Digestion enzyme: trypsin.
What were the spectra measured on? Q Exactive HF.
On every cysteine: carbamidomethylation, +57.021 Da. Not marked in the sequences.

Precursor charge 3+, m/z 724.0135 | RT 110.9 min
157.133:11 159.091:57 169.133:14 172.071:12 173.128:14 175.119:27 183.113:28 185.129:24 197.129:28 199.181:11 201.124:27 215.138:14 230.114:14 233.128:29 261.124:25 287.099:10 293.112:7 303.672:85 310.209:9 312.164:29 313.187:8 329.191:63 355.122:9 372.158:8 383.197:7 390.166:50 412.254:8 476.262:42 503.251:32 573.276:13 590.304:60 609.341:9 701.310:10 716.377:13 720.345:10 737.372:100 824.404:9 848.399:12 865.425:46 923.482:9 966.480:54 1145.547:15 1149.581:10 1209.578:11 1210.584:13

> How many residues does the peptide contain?
Length: 18 residues.

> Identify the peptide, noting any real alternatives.
ISEPYEIEGWTQFNFPGR
Assignment confidence: 0.99

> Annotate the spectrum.
159.09 -> imm. W, 173.13 -> a2, 175.12 -> y1, 183.11 -> b2-H2O, 201.12 -> b2, 230.11 -> internal TQ, 233.13 -> internal PY-CO, 261.12 -> internal PY, 293.11 -> internal YE, 312.16 -> y3-NH3, 329.19 -> y3, 372.16 -> internal EPY-H2O, 390.17 -> internal EPY, 476.26 -> y4, 503.25 -> internal PYEI, 573.28 -> y5-NH3, 590.30 -> y5, 701.31 -> b6-H2O, 720.35 -> y6-NH3, 737.37 -> y6, 848.40 -> y7-NH3, 865.43 -> y7, 966.48 -> y8, 1209.58 -> y10, 1210.58 -> y10 isotope

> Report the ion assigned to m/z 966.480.
mz=966.480; ion=y8; description=the last 8 residues (TQFNFPGR), charge 1+

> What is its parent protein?
Alpha-amylase (IGS65_000785, A0AAX1K3C9), residues 128 to 145 (other genes whose proteins hold it: 1).

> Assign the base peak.
What appears at m/z 737.372 is y6, namely the last 6 residues (FNFPGR), charge 1+.

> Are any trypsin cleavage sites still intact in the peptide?
Count: 0.